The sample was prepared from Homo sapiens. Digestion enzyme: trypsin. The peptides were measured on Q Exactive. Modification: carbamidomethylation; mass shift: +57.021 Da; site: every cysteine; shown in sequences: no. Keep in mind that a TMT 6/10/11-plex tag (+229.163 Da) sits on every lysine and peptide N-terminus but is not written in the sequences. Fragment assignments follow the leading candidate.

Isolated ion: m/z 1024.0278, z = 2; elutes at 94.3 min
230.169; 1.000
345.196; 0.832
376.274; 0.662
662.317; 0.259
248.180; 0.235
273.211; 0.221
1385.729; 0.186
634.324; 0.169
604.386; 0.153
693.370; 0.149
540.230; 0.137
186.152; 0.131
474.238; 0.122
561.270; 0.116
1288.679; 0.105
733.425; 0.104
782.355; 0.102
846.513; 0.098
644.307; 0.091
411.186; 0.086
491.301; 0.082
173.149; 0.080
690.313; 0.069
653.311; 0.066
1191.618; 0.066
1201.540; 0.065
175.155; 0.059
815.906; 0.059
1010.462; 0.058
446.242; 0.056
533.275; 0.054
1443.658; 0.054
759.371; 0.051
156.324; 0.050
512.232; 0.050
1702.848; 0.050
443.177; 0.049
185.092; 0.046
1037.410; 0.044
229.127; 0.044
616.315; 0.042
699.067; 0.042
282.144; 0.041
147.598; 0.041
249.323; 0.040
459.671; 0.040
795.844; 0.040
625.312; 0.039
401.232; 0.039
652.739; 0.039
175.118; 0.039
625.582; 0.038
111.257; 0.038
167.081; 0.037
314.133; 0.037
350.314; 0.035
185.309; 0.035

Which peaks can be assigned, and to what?
y1 (376.274); y2 (491.301); y3 (604.386); y4 (733.425); y5 (846.513); y8 (1191.618); y9 (1288.679); y10 (1385.729); y10²⁺ (693.370); y13 (1702.848); b1 (345.196); b2 (474.238); b3 (561.270); b4 (662.317); b5 (759.371); b9 (1201.540); b11 (1443.658); b4-H2O (644.307); a2 (446.242); a3 (533.275); a4 (634.324); internal PS-H2O (167.081); internal PS (185.092); internal PPS (282.144); internal PSE (314.133); internal PPSE (411.186); internal PSEE (443.177); internal PPSEE (540.230); internal PPSEEL (653.311); cleaved tag (230.169)

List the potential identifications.
1. N[Deamidated]ESTPPSEELELDK, probability 99%

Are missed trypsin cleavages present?
It has none.